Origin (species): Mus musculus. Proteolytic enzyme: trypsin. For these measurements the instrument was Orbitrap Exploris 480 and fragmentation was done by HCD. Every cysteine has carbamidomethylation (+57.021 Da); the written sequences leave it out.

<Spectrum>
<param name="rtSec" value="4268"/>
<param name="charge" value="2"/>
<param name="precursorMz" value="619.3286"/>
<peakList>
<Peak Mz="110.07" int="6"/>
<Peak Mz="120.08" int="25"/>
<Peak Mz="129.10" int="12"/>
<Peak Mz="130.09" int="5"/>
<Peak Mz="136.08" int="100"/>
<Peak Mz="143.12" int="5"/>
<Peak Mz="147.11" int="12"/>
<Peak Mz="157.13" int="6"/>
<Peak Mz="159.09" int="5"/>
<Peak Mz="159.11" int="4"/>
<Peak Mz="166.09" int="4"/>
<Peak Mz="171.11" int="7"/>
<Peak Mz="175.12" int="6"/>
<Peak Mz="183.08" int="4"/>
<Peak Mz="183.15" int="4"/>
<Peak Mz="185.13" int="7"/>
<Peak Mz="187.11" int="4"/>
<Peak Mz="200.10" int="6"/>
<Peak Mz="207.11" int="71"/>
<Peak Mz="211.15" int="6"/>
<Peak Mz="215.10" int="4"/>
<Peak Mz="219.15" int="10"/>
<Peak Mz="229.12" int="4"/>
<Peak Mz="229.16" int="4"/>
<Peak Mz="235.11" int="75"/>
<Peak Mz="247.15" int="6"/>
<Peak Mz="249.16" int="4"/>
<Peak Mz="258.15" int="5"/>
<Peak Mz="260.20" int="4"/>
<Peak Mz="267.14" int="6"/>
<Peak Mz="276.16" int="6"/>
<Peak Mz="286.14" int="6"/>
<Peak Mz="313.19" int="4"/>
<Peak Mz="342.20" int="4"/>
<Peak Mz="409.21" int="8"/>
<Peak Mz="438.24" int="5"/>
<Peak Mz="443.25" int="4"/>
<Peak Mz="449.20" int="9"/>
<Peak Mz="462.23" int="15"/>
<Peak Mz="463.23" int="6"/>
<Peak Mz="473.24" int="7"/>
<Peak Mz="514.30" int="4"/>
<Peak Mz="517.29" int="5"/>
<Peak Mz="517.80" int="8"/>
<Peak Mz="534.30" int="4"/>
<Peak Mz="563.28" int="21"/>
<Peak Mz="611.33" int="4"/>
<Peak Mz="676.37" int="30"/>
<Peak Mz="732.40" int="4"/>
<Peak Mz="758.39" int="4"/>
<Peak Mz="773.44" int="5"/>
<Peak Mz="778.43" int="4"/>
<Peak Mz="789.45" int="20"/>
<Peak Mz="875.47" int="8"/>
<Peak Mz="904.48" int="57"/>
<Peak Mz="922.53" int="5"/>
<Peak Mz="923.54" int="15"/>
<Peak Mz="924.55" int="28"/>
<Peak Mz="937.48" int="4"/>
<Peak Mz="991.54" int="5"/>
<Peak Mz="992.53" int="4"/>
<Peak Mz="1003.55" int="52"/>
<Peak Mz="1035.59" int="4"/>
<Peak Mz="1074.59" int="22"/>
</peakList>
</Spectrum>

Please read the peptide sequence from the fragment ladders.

Precursor m/z 619.3286 at 2+ works out to 1236.643 Da neutral mass.

With water plus a proton (19.018) as the starting point, the y ladder from the C-terminus reads:
y1 147.11: +128.09 = K
y2 276.16: +129.05 = E
y3 462.23: +186.07 = W
y5 676.37: +214.14 = a gap that could be L/I + T
y6 789.45: +113.08 = L/I
y7 904.48: +115.03 = D
y8 1003.55: +99.07 = V
y9 1074.59: +71.04 = A
From the end of the y ladder to the whole peptide (MH+): 163.06 = Y

b ladder from the N-terminus, baseline proton = 1.007:
b2 235.11: +234.10 = a gap that could be A + Y, or F + S, or H + P
b4 449.20: +214.09 = a gap that could be D + V

The steps fix YAVDL<gap 214.14>WEK, where a mass stands for residues that they leave open. Leu and Ile weigh the same, so both are written L.

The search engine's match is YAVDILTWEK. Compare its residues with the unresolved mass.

214.14 Da is LT, whose residues add up to 214.132.
The peptide's calculated mass is 1236.639 Da.

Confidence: 0.99
Peak annotations: y1-H2O (129.10), y1-NH3 (130.09), Imm-Y (136.08), AV-CO internal (143.12), y1 (147.11), Imm-W (159.09), AV internal (171.11), VD-CO internal (187.11), a2 (207.11), VD internal (215.10), DI internal (229.12), b2 (235.11), y2-H2O (258.15), y2 (276.16), AVD internal (286.14), DIL internal (342.20), DILT internal (443.25), b4 (449.20), y3 (462.23), ILTW internal (514.30), y5 (676.37), y6 (789.45), y7 (904.48), y8 (1003.55), y9 (1074.59)